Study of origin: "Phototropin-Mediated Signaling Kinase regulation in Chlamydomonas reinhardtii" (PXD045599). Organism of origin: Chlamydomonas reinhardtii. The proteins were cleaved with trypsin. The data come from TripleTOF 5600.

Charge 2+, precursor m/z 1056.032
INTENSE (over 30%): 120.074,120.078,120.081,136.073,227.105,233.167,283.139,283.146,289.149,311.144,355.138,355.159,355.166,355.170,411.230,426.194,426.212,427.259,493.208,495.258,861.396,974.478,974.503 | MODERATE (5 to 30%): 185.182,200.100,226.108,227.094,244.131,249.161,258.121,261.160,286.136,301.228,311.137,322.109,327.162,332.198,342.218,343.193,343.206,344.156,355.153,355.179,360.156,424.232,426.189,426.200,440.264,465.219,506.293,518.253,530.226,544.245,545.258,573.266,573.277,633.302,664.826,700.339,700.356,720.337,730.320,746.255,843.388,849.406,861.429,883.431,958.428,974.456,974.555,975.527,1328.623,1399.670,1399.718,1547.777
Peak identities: 120.08 Imm-F; 136.07 Imm-Y; 233.17 a2; 261.16 b2; 289.15 y3; 332.20 b3; 355.16 PEQ internal; 426.19 PEQA internal; 495.26 AFYL internal; 518.25 b5; 573.27 PEQAF internal; 843.39 b8-H2O; 861.40 b8; 974.48 b9; 1328.62 b12; 1399.67 b13
Putative IDs: {"IFAGELDDLPEQAFYLVGN": 0.90}
Intensity explained: 31%; Bond coverage: 8 of 18; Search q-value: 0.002; Protein: ATP synthase subunit beta, chloroplastic (atpB, P06541); Residues: 451-469; Species: Chlamydomonas reinhardtii; Observed mass: 2110.049 Da; Cleavage: one end was not made by the enzyme